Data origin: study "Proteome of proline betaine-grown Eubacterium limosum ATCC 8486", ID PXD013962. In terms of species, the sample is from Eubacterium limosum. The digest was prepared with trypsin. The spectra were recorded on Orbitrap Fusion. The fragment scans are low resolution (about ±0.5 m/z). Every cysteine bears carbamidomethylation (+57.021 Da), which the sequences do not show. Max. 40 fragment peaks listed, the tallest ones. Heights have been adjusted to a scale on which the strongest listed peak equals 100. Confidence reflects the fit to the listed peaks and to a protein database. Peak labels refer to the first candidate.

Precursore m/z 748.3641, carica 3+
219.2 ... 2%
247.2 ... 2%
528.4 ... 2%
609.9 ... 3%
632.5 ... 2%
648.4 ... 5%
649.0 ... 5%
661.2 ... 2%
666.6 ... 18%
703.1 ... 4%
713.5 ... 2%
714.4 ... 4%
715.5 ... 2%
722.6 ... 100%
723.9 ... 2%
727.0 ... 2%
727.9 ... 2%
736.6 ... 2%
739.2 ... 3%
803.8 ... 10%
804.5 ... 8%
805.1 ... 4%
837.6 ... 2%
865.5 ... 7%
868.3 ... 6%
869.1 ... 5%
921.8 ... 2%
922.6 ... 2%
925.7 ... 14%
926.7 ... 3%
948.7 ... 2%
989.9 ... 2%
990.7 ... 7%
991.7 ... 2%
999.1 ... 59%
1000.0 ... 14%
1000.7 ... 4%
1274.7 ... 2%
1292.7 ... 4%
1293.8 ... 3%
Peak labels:
* 247.2 = b_2
* 528.4 = y_10(2+)
* 609.9 = y_11(2+)
* 666.6 = y_17(3+)
* 703.1 = y_12(2+)
* 803.8 = y_14(2+)
* 868.3 = y_15(2+)
* 925.7 = y_16(2+)
* 999.1 = y_17(2+)
* 1000.7 = b_17(2+)
Peptide: FVFNEN(deam)SWYALRPSGTEPK
Confidence: 75%
Also possible: FVFN(deam)ENSWYALRPSGTEPK (15%)